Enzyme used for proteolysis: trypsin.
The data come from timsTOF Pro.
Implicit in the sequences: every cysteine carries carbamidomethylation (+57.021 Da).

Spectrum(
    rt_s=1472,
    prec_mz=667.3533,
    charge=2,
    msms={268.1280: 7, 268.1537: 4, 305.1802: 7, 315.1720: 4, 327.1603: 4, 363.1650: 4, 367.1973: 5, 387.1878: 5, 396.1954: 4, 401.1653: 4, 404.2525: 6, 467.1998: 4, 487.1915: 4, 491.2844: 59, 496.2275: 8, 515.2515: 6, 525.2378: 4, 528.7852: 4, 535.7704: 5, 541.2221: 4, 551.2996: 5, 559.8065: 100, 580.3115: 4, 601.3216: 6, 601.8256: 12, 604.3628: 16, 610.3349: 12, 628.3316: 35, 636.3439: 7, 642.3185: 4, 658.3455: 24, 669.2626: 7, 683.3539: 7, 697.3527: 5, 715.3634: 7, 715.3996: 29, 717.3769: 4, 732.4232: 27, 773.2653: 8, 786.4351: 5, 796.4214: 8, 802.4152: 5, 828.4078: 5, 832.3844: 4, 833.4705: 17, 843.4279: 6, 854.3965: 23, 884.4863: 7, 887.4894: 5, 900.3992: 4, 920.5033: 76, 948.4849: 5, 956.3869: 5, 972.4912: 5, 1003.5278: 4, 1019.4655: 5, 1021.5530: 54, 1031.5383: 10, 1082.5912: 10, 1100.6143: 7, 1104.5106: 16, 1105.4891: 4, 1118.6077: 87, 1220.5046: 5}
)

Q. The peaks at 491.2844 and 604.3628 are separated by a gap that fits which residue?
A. They sit 113.0784 apart, and that matches leucine or isoleucine (L/I) (residue mass 113.0841).

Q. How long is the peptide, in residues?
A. The peptide has 13 residues.

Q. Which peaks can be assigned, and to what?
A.
305.1802	y3 +TGK
404.2525	y4 +V
491.2844	y5 +S
604.3628	y6 +I
732.4232	y7 +Q
833.4705	y8 +T
920.5033	y9 +S
1021.5530	y10 +T
1118.6077	y11 +P
559.8065	y11(2+)
610.3349	y12(2+) +T
843.4279	b8
715.3996	y7-NH3
1003.5278	y10-H2O
1100.6143	y11-H2O
551.2996	y11-NH3(2+)
601.3216	y12-H2O(2+)
601.8256	y12-NH3(2+)
396.1954	b4-H2O
658.3455	precursor-H2O(2+)
387.1878	int. TPTS
628.3316	int. PTSTQI

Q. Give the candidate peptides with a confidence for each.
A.
- NTPTSTQISVTGK (0.99)

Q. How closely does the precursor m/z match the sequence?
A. The m/z calculates to 667.3515, so the error is +2.7 ppm.

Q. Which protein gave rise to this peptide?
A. Uncharacterized protein (A0A8C9XGN0, Sander lucioperca), residues 964 to 976 (other genes whose proteins hold it: 5).